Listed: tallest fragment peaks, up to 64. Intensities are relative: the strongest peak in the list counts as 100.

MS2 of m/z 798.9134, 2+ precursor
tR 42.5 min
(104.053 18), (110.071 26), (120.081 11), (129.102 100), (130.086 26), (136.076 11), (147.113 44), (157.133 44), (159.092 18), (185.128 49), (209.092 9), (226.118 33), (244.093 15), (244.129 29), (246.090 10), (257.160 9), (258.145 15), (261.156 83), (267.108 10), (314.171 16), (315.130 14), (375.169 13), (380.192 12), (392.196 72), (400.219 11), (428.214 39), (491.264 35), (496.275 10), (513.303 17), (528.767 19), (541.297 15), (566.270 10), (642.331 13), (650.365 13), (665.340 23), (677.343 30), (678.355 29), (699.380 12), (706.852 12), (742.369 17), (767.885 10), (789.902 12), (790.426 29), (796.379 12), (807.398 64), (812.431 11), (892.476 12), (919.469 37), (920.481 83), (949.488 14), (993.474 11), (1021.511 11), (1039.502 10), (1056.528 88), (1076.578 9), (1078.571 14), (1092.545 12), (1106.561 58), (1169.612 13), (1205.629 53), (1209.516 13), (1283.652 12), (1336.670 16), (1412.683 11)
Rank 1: LAENIHELWVMNK 99%
Mods: none; Bonds covered: 12 of 12; Source protein: Ryanodine receptor 2 (RYR2, Q92736); Observed mass: 1595.812 Da
Interpreted peaks:
(104.053 18) <Imm-M>, (110.071 26) <Imm-H>, (120.081 11) <none>, (129.102 100) <y1-H2O>, (130.086 26) <y1-NH3>, (136.076 11) <none>, (147.113 44) <y1>, (157.133 44) <a2>, (159.092 18) <Imm-W>, (185.128 49) <b2>, (209.092 9) <none>, (226.118 33) <none>, (244.093 15) <int EN>, (244.129 29) <y2-NH3>, (246.090 10) <int MN>, (257.160 9) <none>, (258.145 15) <none>, (261.156 83) <y2>, (267.108 10) <int HE>, (314.171 16) <b3>, (315.130 14) <int AEN>, (375.169 13) <y3-NH3>, (380.192 12) <int IHE>, (392.196 72) <y3>, (400.219 11) <a4>, (428.214 39) <b4>, (491.264 35) <y4>, (496.275 10) <none>, (513.303 17) <a5>, (528.767 19) <y8++>, (541.297 15) <b5>, (566.270 10) <int HELW>, (642.331 13) <y10++>, (650.365 13) <a6>, (665.340 23) <none>, (677.343 30) <y5>, (678.355 29) <b6>, (699.380 12) <none>, (706.852 12) <y11++>, (742.369 17) <y12++>, (767.885 10) <none>, (789.902 12) <precursor-H2O++>, (790.426 29) <y6>, (796.379 12) <none>, (807.398 64) <b7>, (812.431 11) <none>, (892.476 12) <none>, (919.469 37) <y7>, (920.481 83) <b8>, (949.488 14) <none>, (993.474 11) <none>, (1021.511 11) <none>, (1039.502 10) <y8-NH3>, (1056.528 88) <y8>, (1076.578 9) <none>, (1078.571 14) <a9>, (1092.545 12) <none>, (1106.561 58) <b9>, (1169.612 13) <y9>, (1205.629 53) <b10>, (1209.516 13) <none>, (1283.652 12) <y10>, (1336.670 16) <b11>, (1412.683 11) <none>

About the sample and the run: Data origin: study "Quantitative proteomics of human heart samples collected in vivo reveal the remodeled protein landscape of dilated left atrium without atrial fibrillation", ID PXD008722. The analysed material came from Homo sapiens. Sample conditions: material: right atrium biopsy; clinical group: mitral valve regurgitation; fraction: 5. The protease used was trypsin. The spectra come from Q Exactive, and fragmentation was by HCD.